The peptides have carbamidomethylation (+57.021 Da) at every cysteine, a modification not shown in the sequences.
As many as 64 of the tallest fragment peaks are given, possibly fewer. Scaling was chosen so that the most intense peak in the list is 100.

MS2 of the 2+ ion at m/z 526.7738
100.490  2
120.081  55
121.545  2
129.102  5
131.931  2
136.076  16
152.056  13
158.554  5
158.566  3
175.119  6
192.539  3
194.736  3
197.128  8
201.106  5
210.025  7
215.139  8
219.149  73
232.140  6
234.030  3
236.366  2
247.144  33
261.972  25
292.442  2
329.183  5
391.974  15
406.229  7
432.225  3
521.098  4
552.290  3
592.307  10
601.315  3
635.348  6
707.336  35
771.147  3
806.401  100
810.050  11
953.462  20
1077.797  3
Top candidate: VFVDWTGTK - 99%
Modified residues: none | Formula: C50H73N11O14 | Theoretical neutral mass: 1051.5338 Da | Matched intensity: 66% | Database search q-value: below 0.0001 | Protein: Probable bifunctional chitinase/lysozyme (chiA, P13656) | Residues: 566-574 | Order not fixed by the main ion series: T6-K9
Matched peaks:
120.081: immonium F
129.102: y1-H2O
219.149: a2
247.144: b2
406.229: y4
592.307: y5
707.336: y6
806.401: y7
953.462: y8

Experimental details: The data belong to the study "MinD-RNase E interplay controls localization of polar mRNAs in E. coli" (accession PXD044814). Source organism: Escherichia coli. Recorded for this sample: strain: chi1488 (minicell-producing); material: minicells (cell poles); extract: anti-GFP pull-down of MS2-GFP-bound RNA, on-bead tryptic digest. The enzyme used for digestion was trypsin. Note that the instrument was Q Exactive Plus. These are deconvoluted peaks, so an ion of higher charge, the precursor included, can appear at its 1+ m/z.